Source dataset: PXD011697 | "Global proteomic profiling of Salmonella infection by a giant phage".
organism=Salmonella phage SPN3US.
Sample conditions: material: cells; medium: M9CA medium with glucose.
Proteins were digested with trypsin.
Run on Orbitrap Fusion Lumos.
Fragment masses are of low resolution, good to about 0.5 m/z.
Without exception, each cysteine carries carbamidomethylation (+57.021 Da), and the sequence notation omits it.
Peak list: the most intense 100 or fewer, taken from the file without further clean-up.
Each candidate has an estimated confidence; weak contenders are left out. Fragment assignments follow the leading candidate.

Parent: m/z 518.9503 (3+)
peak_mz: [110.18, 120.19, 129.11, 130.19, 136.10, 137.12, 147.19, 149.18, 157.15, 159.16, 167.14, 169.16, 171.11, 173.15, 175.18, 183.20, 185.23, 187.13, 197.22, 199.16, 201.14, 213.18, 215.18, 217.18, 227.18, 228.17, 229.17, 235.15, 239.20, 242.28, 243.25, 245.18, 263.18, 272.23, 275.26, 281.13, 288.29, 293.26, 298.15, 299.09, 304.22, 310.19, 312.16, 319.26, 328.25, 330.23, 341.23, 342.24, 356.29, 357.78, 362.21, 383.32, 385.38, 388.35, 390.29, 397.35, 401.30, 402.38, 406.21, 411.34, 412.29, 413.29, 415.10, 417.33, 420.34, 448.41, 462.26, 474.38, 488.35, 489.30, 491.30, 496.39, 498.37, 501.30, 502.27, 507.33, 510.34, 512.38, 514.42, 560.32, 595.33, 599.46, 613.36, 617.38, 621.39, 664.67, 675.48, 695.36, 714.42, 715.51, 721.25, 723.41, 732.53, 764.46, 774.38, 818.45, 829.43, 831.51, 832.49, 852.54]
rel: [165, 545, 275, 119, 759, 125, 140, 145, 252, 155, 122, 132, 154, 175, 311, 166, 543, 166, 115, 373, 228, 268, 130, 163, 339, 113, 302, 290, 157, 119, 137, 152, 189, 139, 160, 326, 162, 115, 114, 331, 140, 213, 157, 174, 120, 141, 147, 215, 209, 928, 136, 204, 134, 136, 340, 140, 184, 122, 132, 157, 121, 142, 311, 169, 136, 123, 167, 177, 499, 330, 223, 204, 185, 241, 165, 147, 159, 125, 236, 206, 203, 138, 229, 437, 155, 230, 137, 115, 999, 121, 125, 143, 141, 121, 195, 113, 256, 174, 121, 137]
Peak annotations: 175.18: y1, 304.22: y2, 417.33: y3, 488.35: y4, 617.38: y5, 714.42: y6, 357.78: y6 2+, 829.43: y7, 415.10: y7 2+, 507.33: y9 2+, 213.18: b2, 342.24: b3, 613.36: b6, 157.15: y1-H2O, 595.33: b6-H2O, 185.23: a2, 715.51: y6 iso1
Proposed sequence: LVEVTAIDPEAIER (0.99)
Theoretical neutral mass: 1553.8301 Da; Share of listed intensity explained: 28%; Cleavages seen: 11 of 13; Neutral mass: 1553.829 Da; Residues the ladder does not order: L1-V2, V4-T5